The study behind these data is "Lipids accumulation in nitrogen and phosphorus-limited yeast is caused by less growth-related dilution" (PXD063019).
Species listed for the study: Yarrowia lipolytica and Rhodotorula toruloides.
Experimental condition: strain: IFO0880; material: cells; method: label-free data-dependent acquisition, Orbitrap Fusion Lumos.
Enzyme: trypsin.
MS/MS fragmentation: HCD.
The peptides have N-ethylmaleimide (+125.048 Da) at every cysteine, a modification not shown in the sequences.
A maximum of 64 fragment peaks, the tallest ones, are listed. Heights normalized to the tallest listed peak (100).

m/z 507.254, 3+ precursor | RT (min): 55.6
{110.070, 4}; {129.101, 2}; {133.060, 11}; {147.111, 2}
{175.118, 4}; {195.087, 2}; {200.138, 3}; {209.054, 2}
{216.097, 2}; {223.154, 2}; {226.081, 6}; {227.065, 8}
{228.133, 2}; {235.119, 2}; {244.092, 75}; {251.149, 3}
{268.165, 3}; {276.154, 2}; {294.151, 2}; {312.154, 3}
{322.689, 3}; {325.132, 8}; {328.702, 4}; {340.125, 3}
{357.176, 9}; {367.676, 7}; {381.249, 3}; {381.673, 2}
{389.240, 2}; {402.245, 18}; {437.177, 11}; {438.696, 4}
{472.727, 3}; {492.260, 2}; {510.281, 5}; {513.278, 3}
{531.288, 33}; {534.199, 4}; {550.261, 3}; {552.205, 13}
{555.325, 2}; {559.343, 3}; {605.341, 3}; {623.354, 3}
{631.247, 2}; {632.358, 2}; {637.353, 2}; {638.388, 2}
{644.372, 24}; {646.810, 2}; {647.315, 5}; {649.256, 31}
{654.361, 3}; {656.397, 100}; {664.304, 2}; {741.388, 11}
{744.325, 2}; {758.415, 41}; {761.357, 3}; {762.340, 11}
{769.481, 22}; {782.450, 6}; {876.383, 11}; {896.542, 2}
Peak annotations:
- y1 +R, 175.118
- y3 +NI, 402.245
- y4 +E, 531.288
- y5 +L, 644.372
- y5^2, 322.689
- y6 +N, 758.415
- b4, 437.177
- b5 +D, 552.205
- b6 +P, 649.256
- b6^2, 325.132
- b7 +L, 762.340
- b7^2, 381.673
- b8 +N, 876.383
- b8^2, 438.696
- y4-18, 513.278
- y6-17, 741.388
- b5-18, 534.199
- b6-18, 631.247
- b7-18, 744.325
- internal LN-28, 200.138
- internal EN-28, 216.097
- internal EN-18, 226.081
- internal LN, 228.133
- internal PH, 235.119
- internal EN, 244.092
- internal HSD, 340.125
- internal NLE, 357.176
- internal PHSDPL, 647.315
- imm(H), 110.070
Sequences that fit:
1. DPHSDPLNLENIR (99%)
Explained intensity: 60% | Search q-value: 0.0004 | Order not fixed by the main ion series: D1-S4, N11-I12